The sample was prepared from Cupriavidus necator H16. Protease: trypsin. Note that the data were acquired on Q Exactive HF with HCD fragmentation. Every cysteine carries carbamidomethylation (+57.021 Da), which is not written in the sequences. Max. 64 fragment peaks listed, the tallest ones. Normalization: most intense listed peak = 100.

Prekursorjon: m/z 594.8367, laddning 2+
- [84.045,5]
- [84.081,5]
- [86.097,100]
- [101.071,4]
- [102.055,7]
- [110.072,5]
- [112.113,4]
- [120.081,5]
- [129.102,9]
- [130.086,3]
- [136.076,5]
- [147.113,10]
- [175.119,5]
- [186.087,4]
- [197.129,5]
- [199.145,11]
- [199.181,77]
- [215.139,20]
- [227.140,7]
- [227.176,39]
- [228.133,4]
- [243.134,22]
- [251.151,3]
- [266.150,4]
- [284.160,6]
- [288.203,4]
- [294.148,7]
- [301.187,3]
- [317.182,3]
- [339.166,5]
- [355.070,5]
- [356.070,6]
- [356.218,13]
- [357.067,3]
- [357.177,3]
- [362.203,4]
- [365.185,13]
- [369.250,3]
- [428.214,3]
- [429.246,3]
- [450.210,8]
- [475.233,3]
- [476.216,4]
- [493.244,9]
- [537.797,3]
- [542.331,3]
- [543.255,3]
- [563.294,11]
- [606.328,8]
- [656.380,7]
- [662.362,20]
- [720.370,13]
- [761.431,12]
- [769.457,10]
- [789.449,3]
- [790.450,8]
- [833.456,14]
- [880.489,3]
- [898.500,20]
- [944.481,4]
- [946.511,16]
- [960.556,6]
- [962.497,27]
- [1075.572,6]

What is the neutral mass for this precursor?
It comes to 1187.659 Da, via (m/z − 1.00728) × 2.

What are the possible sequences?
LLELNLQAM[+15.9949]K
Confidence: confident, 99%

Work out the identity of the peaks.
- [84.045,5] E-H2O immonium
- [84.081,5] K-NH3 immonium
- [86.097,100] L/I immonium
- [101.071,4] Q immonium
- [102.055,7] E immonium
- [110.072,5] ?
- [112.113,4] ?
- [120.081,5] ?
- [129.102,9] y1-H2O
- [130.086,3] y1-NH3
- [136.076,5] ?
- [147.113,10] y1
- [175.119,5] ?
- [186.087,4] ?
- [197.129,5] ?
- [199.145,11] ?
- [199.181,77] a2
- [215.139,20] internal LE-CO
- [227.140,7] ?
- [227.176,39] b2
- [228.133,4] internal LN
- [243.134,22] internal LE
- [251.151,3] ?
- [266.150,4] ?
- [284.160,6] ?
- [288.203,4] ?
- [294.148,7] y2
- [301.187,3] y3-CH4SO
- [317.182,3] ?
- [339.166,5] internal ELN-H2O
- [355.070,5] ?
- [356.070,6] ?
- [356.218,13] b3
- [357.067,3] ?
- [357.177,3] internal ELN
- [362.203,4] ?
- [365.185,13] y3
- [369.250,3] ?
- [428.214,3] ?
- [429.246,3] y4-CH4SO
- [450.210,8] ?
- [475.233,3] y4-H2O
- [476.216,4] y4-NH3
- [493.244,9] y4
- [537.797,3] ?
- [542.331,3] y5-CH4SO
- [543.255,3] ?
- [563.294,11] ?
- [606.328,8] y5
- [656.380,7] ?
- [662.362,20] ?
- [720.370,13] y6
- [761.431,12] ?
- [769.457,10] y7-CH4SO
- [789.449,3] ?
- [790.450,8] ?
- [833.456,14] y7
- [880.489,3] ?
- [898.500,20] y8-CH4SO
- [944.481,4] y8-H2O
- [946.511,16] ?
- [960.556,6] ?
- [962.497,27] y8
- [1075.572,6] y9